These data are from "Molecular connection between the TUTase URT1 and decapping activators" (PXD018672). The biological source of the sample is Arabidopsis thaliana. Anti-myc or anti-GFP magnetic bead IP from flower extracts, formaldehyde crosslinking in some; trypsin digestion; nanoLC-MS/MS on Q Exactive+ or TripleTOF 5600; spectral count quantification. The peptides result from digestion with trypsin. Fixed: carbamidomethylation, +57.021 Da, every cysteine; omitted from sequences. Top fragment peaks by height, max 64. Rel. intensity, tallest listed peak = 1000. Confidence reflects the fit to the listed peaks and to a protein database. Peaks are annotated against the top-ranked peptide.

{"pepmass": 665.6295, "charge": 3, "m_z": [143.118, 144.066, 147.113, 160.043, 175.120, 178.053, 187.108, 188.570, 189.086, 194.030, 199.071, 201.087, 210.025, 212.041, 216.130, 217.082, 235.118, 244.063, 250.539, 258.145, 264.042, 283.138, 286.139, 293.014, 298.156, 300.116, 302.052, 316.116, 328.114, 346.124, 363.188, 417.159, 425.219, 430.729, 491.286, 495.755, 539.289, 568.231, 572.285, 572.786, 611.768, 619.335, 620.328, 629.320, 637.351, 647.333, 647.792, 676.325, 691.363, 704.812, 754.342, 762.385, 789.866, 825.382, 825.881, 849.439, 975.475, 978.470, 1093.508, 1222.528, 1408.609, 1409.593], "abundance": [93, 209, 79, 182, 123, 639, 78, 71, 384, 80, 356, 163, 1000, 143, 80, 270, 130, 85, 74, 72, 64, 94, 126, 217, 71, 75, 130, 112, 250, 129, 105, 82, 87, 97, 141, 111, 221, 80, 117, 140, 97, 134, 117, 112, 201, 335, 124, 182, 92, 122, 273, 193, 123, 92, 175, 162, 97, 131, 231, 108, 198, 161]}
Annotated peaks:
mz,ion
189.086,a2
199.071,b2-H2O
754.342,y14++
217.082,b2
328.114,b3-H2O
1093.508,y10
1408.609,y13
762.385,y7
825.881,y16++ isotope
849.439,y8
491.286,y4
978.470,y9
346.124,b3
286.139,int(AVD)
789.866,y15++
704.812,y13++
620.328,y5
316.116,int(DAE)
1222.528,y11
363.188,y3
611.768,y11++
691.363,y6
825.382,y16++
425.219,y8++
417.159,b4
147.113,y1
258.145,y2-H2O
Likeliest peptide: DTEAAVDAEDESAAEKSEK
How sure: 99%
PTMs: none
Chemical formula: C79H127N21O39
Calculated mass: 1993.8600 Da
Precursor neutral mass: 1993.867 Da